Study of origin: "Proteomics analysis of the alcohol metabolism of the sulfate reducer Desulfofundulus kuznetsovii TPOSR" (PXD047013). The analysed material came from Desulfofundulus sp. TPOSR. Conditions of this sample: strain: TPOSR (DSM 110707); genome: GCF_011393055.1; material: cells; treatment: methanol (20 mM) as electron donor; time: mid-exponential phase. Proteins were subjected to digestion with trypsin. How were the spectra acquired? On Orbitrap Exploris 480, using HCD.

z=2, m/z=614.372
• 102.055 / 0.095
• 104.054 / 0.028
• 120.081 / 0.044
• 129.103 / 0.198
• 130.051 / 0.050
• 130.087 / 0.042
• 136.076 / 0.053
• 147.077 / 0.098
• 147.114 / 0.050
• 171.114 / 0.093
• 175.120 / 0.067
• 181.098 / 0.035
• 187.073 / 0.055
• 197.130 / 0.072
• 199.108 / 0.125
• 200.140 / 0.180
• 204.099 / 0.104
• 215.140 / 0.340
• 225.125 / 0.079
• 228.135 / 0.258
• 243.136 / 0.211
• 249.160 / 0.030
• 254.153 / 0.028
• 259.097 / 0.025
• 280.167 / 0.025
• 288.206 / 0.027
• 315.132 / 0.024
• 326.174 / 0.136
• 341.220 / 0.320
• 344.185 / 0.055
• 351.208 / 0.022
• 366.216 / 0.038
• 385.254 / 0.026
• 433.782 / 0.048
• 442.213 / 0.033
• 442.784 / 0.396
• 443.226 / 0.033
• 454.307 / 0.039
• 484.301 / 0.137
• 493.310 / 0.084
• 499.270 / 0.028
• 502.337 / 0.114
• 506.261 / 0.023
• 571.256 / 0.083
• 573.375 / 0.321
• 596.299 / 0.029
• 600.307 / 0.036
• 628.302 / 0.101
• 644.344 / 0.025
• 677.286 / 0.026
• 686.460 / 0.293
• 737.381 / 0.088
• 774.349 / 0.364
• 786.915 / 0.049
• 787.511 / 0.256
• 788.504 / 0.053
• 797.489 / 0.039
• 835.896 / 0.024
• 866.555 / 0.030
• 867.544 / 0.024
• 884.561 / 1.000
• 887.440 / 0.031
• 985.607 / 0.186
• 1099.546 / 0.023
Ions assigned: 884.561 = y8; 442.784 = y8(2+); 215.140 = a2; 573.375 = y5; 686.460 = y6; 787.511 = y7; 243.136 = b2; 985.607 = y9; 484.301 = y9-H2O(2+); 326.174 = b3-H2O; 199.108 = int(TP); 502.337 = y4; 102.055 = a1; 171.114 = int(TP-CO); 493.310 = y9(2+); 225.125 = b2-H2O; 175.120 = y1; 344.185 = b3; 433.782 = y8-H2O(2+); 181.098 = int(TP-H2O); 866.555 = y8-H2O; 288.206 = y2; 385.254 = y7-H2O(2+); 867.544 = y8-NH3
Assignment: ELTPTLATLLR
Probability correct: 99%
Modifications: none
Formula: C55H98N14O17
Calculated mass: 1226.7234 Da
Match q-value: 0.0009
Neutral mass: 1226.729 Da
Termini: one end was not made by the enzyme